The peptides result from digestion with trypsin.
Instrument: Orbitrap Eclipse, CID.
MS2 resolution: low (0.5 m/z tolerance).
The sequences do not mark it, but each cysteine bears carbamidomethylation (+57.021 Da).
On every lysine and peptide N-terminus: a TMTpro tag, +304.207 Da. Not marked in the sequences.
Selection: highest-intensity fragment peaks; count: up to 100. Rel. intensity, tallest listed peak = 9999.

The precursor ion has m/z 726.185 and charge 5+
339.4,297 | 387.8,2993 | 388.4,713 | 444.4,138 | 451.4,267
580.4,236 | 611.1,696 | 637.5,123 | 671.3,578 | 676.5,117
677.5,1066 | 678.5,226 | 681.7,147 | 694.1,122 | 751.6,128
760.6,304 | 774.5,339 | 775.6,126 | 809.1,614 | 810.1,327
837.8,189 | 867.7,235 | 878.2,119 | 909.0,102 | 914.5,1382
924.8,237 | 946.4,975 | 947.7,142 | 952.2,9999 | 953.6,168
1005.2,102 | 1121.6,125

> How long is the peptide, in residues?
The peptide has 26 residues.

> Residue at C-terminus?
Residue: lysine (K).

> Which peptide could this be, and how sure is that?
GRPITMFIPSDVDNYDDIRTELPPEK (prob. 99%)

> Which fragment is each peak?
y3 2+ 339.4
y4 2+ 387.8
y1 451.4
y2 580.4
b8 2+ 611.1
y3 677.5
y3 isotope 678.5
b11 2+ 760.6
y4 774.5
y4 isotope 775.6
y11 2+ 809.1
b13 2+ 867.7
b21 3+ 914.5
b14 2+ 924.8
b22 3+ 952.2

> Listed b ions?
b8, b11, b13, b14, b21 and b22.